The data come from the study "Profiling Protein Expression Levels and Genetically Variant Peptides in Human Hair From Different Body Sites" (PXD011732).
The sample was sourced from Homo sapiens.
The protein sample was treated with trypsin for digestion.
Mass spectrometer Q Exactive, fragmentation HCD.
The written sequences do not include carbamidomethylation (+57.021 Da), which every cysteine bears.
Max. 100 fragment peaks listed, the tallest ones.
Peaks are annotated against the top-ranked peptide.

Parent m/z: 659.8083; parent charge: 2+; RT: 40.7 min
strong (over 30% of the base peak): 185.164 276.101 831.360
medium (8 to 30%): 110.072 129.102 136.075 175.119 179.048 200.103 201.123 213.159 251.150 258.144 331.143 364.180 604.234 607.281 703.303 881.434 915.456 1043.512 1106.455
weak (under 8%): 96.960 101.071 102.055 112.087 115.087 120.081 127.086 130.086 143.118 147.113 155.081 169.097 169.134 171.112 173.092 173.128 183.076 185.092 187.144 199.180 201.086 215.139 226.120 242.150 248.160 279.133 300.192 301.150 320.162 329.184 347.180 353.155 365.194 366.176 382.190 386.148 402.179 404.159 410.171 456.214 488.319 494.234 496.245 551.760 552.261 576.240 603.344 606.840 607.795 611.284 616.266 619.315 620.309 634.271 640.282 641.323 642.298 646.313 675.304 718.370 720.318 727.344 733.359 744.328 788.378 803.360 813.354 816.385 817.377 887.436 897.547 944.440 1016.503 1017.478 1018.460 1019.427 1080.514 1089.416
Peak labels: y1+ +C 179.048, y2+ +P 276.101, y3+ +Q 404.159, y5+ +HV 640.282, y8+ +SYE 1019.427, y9+ +S 1106.455, b2+ +VI 213.159, b3+ +S 300.192, b7+ 816.385, b8+ +V 915.456, b9+ +Q 1043.512, y3-H2O+ 386.148, a2+ 185.164, int HVQ 365.194, int EHV 366.176, int EHVQ 494.234, immonium Q 101.071, immonium E 102.055, immonium H 110.072, immonium Y 136.075
Leading candidate: VISSYEHVQPC (0.99)
Elemental formula: C57H87N15O19S
Monoisotopic mass: 1317.6023 Da
Precursor mass error: -0.2 ppm
Bond coverage: 7 of 10
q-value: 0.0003
Protein match: Keratin, type I cytoskeletal 39 (KRT39, Q6A163)
Position in protein: 473-483
Peptide ends: one end was not made by the enzyme